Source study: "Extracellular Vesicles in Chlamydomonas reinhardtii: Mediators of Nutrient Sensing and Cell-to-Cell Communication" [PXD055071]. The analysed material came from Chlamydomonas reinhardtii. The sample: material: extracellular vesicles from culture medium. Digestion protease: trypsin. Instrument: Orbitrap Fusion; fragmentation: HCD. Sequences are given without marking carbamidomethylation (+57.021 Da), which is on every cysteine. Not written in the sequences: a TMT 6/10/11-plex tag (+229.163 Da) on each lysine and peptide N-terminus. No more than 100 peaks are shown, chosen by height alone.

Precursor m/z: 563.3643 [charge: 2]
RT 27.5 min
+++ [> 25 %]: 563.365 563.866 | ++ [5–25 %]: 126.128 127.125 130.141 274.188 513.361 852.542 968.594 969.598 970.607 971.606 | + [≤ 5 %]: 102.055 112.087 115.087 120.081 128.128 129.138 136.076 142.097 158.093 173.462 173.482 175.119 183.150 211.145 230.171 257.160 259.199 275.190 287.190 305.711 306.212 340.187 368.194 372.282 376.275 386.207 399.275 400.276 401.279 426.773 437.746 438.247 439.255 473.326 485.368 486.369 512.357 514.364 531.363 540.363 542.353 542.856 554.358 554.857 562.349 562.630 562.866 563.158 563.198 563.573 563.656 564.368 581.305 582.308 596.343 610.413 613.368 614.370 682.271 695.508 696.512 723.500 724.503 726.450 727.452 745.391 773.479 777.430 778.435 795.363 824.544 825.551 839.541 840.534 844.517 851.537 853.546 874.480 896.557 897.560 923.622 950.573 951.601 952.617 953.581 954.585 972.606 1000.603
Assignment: GLLPLEVR
Confidence: 99%
Other contenders: none close
Modifications: only the fixed ones
Formula: C49[13C]4H93N12[15N]O13
Monoisotopic mass: 1124.7120 Da
Error: +1.8 ppm
Intensity explained: 81%
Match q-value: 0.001
From protein: Uncharacterized protein (CHLRE_03g166050v5, A8IFC8)
Location: 247-254
Peak assignments: 563.365 parent²⁺, 563.866 parent²⁺ iso1, 852.542 b6, 274.188 y2, 513.361 b3, 130.141 tag reporter, 126.128 tag reporter, 127.125 tag reporter, 853.546 b6 iso1, 175.119 y1, 723.500 b5, 400.276 b2, 613.368 y5, 230.171 tag ion, 824.544 a6, 951.601 b7, 514.364 b3 iso1, 564.368 parent²⁺ iso2, 726.450 y6, 257.160 y2-NH3, 724.503 b5 iso1, 287.190 b1, 275.190 y2 iso1, 158.093 y1-NH3, 695.508 a5, 839.541 y7, 340.187 PLE internal, 372.282 a2, 596.343 y5-NH3, 485.368 a3, 825.551 a6 iso1, 614.370 y5 iso1, 554.358 parent-H2O²⁺, 610.413 b4, 727.452 y6 iso1, 401.279 b2 iso1, 128.128 tag reporter, 554.857 parent-H2O²⁺ iso1, 439.255 PLEV internal, 386.207 y3-NH3, 129.138 tag reporter, 211.145 LP internal, 696.512 a5 iso1, 112.087 immonium R-NH3, 183.150 LP-CO internal, 102.055 immonium E, 259.199 a1, 486.369 a3 iso1